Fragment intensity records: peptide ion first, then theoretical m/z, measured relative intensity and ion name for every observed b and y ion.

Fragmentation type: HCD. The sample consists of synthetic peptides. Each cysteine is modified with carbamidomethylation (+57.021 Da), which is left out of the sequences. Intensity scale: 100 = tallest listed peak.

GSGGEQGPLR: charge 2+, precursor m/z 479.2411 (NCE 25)
145.0608 17 b2+
175.1190 19 y1+
202.0822 3 b3+
259.1037 9 b4+
285.6715 5 y5++
288.2030 2 y2+
350.1928 5 y6++
378.7036 4 y7++
385.2558 22 y3+
388.1463 11 b5+
407.2143 30 y8++
442.2773 100 y4+
450.7303 17 y9++
516.2049 8 b6+
570.3358 65 y5+
573.2263 3 b7+
699.3784 20 y6+
756.3999 25 y7+
783.3632 3 b9+
813.4213 49 y8+

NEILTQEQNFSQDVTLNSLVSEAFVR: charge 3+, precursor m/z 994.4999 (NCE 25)
175.1190 28 y1+
244.0928 15 b2+
274.1874 12 y2+
357.1768 50 b3+
421.2558 14 y3+
470.2609 27 b4+
492.2929 9 y4+
571.3086 8 b5+
621.3355 23 y5+
699.3672 10 b6+
708.3675 100 y6+
807.4359 89 y7+
828.4098 20 b7+
839.4440 8 y15++
920.5200 41 y8+
956.4942 13 y17++
1007.5520 39 y9+
1070.5112 14 b9+
1121.5950 70 y10+
1217.5797 36 b10+
1234.6790 14 y11+
1256.6194 11 y22++
1335.7267 45 y12+

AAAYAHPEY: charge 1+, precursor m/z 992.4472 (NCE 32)
143.0815 4 b2+
214.1186 12 b3+
377.1819 35 b4+
408.1765 37 y3+
448.2191 33 b5+
545.2354 21 y4+
585.2780 100 b6+
616.2725 7 y5+
779.3359 5 y6+
811.3734 8 b8+

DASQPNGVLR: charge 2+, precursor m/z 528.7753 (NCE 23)
175.1190 2 y1+
187.0713 15 b2+
274.1034 8 b3+
279.6715 1 y5++
288.2030 4 y2+
328.1979 4 y6++
387.2714 1 y3+
392.2272 5 y7++
402.1619 13 b4+
435.7432 12 y8++
444.2929 2 y4+
471.2618 1 y9++
499.2147 1 b5+
558.3358 2 y5+
613.2576 1 b6+
655.3886 100 y6+
670.2791 1 b7+
769.3475 1 b8+
783.4471 6 y7+
870.4792 6 y8+
882.4316 1 b9+

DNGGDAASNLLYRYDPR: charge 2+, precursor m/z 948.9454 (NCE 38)
175.1190 21 y1+
230.0771 1 b2+
272.1717 100 y2+
287.0986 1 b3+
459.1470 1 b5+
530.1841 1 b6+
601.2213 1 b7+
834.4105 1 y15++
915.3802 1 b10+
1095.5946 2 y8+
1347.6288 1 b13+
1510.6921 3 b14+
1625.7190 6 b15+

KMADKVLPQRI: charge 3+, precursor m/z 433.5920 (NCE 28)
132.1019 1 y1+
257.1608 20 y4++
260.1427 1 b2+
287.6545 1 b5++
288.2030 1 y2+
313.7029 4 y5++
331.1798 1 b3+
337.1887 4 b6++
393.7307 7 b7++
416.2616 5 y3+
427.2845 2 y7++
442.2571 1 b8++
446.2068 7 b4+
484.7980 2 y8++
506.2864 1 b9++
513.3143 100 y4+
520.3166 8 y9++
574.3018 10 b5+
585.8368 16 y10++
626.3984 24 y5+
673.3702 5 b6+
725.4669 7 y6+
786.4542 1 b7+
853.5618 1 y7+
968.5887 1 y8+
1039.6259 1 y9+

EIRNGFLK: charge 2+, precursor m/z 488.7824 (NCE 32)
147.1128 64 y1+
243.1339 1 b2+
260.1969 25 y2+
359.1876 1 b6++
367.7190 1 y6++
399.2350 4 b3+
407.2653 1 y3+
424.2610 33 y7++
464.2867 2 y4+
513.2780 2 b4+
570.2994 19 b5+
578.3297 4 y5+
717.3679 100 b6+
734.4308 7 y6+
830.4519 57 b7+

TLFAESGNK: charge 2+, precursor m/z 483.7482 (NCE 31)
147.1128 6 y1+
215.1390 41 b2+
261.1557 5 y2+
318.1772 5 y3+
362.2074 4 b3+
376.6823 6 y7++
405.2092 16 y4+
534.2518 18 y5+
562.2871 3 b5+
605.2889 38 y6+
752.3574 100 y7+
865.4414 3 y8+

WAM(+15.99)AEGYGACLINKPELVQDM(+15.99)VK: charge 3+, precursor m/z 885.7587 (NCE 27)
147.1128 6 y1+
246.1812 3 y2+
258.1237 30 b2+
393.2166 11 y3+
405.1591 44 b3+
476.1962 18 b4+
508.2436 7 y4+
537.7786 9 y9++
601.8261 8 y10++
605.2388 21 b5+
636.3021 12 y5+
658.8476 14 y11++
662.2603 3 b6+
715.3896 8 y12++
735.3705 12 y6+
771.9316 6 y13++
791.3630 2 b14++
825.3236 9 b7+
848.4546 6 y7+
851.9470 13 y14++
882.3451 2 b8+
887.4655 11 y15++
915.9763 68 y16++
953.3822 3 b9+
977.4972 7 y8+
997.5079 26 y17++
1026.0187 100 y18++
1074.5499 74 y9+
1090.5399 57 y19++
1113.4128 3 b10+
1126.0585 66 y20++
1199.5762 39 y21++
1202.6449 7 y10+
1235.0947 22 y22++
1316.6879 16 y11+
1339.5809 3 b12+
1429.7720 5 y12+
1542.8560 3 y13+

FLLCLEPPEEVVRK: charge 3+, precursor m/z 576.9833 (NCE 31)
147.1128 2 y1+
251.1790 1 y4++
261.1598 37 b2+
303.2139 2 y2+
315.7003 1 y5++
374.2438 4 b3+
402.2823 3 y3+
428.7480 11 y7++
477.2744 100 y8++
501.3507 5 y4+
534.2745 5 b4+
541.7957 4 y9++
598.3377 8 y10++
630.3933 8 y5+
647.3585 2 b5+
678.3530 25 y11++
734.8951 20 y12++
759.4359 6 y6+
776.4011 3 b6+
791.4371 2 y13++
856.4887 17 y7+
873.4539 1 b7+
953.5414 62 y8+
1082.5841 10 y9+
1099.5492 1 b9+
1195.6681 6 y10+
1355.6987 1 y11+